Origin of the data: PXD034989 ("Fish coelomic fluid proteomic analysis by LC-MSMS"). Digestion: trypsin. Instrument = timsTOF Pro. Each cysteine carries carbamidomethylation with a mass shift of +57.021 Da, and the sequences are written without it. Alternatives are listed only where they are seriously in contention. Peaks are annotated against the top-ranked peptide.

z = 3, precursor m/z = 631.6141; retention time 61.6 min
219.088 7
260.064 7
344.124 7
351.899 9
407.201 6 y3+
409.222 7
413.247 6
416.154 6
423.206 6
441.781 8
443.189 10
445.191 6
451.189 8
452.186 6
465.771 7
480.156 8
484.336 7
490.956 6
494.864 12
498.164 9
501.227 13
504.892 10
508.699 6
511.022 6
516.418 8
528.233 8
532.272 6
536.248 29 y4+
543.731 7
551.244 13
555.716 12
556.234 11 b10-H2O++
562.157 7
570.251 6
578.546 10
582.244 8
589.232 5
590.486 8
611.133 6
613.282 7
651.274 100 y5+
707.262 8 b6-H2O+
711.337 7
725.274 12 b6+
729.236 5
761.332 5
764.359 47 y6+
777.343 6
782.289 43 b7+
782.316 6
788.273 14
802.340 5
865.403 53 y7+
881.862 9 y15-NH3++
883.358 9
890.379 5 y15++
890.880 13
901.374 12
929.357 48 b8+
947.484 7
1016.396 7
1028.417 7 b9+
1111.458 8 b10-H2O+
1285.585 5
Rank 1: IDEDHDGFVTLDEMTR
Confidence: 99%
Other candidates: none in contention
PTMs: none
Calculated mass: 1891.8258 Da
Intensity explained: 50%
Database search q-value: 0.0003
Precursor neutral mass: 1891.820 Da
Order not fixed by the main ion series: D2-D6, M14-R16